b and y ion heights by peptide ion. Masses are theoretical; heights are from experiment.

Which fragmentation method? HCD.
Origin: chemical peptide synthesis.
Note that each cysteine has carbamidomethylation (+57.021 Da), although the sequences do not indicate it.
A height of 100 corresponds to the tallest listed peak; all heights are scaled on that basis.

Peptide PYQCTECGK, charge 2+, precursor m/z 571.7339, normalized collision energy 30
  147.113 20 <y1+>
  204.134 22 <y2+>
  261.123 30 <b2+>
  364.165 25 <y3+>
  389.182 24 <b3+>
  754.286 94 <y6+>
  882.344 95 <y7+>
  1045.408 100 <y8+>

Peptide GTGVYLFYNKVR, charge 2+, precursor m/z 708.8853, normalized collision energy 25
  159.076 4 <b2+>
  175.119 14 <y1+>
  216.098 9 <b3+>
  274.187 9 <y2+>
  315.166 31 <b4+>
  402.282 6 <y3+>
  413.732 3 <y6++>
  470.274 7 <y7++>
  478.230 16 <b5+>
  516.325 17 <y4+>
  551.806 56 <y8++>
  591.314 13 <b6+>
  601.340 12 <y9++>
  629.851 46 <y10++>
  679.389 50 <y5+>
  680.375 16 <y11++>
  738.382 5 <b7+>
  826.457 92 <y6+>
  901.445 2 <b8+>
  939.541 72 <y7+>
  1015.488 1 <b9+>
  1102.604 100 <y8+>
  1143.583 2 <b10+>
  1201.673 3 <y9+>
  1242.652 7 <b11+>
  1258.694 6 <y10+>

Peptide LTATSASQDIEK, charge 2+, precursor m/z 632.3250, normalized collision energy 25
  147.113 2 <y1+>
  215.139 9 <b2+>
  276.155 1 <y2+>
  387.224 3 <b4+>
  525.259 2 <y10++>
  575.783 3 <y11++>
  632.325 100 <y5+>
  719.357 6 <y6+>
  790.394 7 <y7+>
  877.426 10 <y8+>
  978.474 8 <y9+>
  1049.511 12 <y10+>
  1150.559 3 <y11+>

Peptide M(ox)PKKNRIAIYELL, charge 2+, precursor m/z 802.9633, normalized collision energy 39
  132.102 51 <y1+>
  245.095 19 <b2+>
  245.186 87 <y2+>
  373.190 18 <b3+>
  386.218 20 <b6++>
  478.279 100 <b8++>
  534.821 62 <b9++>
  616.353 23 <b10++>
  680.874 39 <b11++>
  771.429 65 <b6+>
  955.551 20 <b8+>
  990.598 15 <y8+>
  1068.635 22 <b9+>
  1104.641 44 <y9+>
  1232.736 74 <y10+>
  1360.831 50 <y11+>
  1457.884 24 <y12+>

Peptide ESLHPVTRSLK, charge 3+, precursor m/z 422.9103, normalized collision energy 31
  147.113 14 <y1+>
  217.082 2 <b2+>
  260.197 1 <y2+>
  302.692 1 <y5++>
  347.229 2 <y3+>
  352.227 3 <y6++>
  400.753 100 <y7++>
  467.225 2 <b4+>
  469.283 24 <y8++>
  503.330 2 <y4+>
  504.267 1 <b9++>
  525.825 1 <y9++>
  560.809 9 <b10++>
  569.341 5 <y10++>
  604.378 37 <y5+>
  703.446 24 <y6+>
  800.499 48 <y7+>
  937.558 1 <y8+>

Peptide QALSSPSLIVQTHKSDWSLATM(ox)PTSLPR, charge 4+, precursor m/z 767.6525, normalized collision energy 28
  175.119 5 <y1+>
  200.103 12 <b2+>
  272.172 9 <y2+>
  313.187 9 <b3+>
  335.698 13 <y6++>
  409.215 4 <y7++>
  459.739 3 <y8++>
  472.288 7 <y4+>
  573.336 5 <y5+>
  670.388 100 <y6+>
  688.356 2 <y12++>
  762.063 4 <y20+++>
  784.420 3 <b8+>
  817.424 11 <y7+>
  853.433 3 <y15++>
  861.120 3 <y23+++>
  918.471 18 <y8+>
  921.962 3 <y16++>
  972.486 3 <y17++>
  980.515 2 <y27+++>
  989.508 9 <y9+>
  1036.515 3 <y18++>
  1086.049 4 <y19++>
  1102.593 3 <y10+>
  1142.591 2 <y20++>
  1378.208 2 <y25++>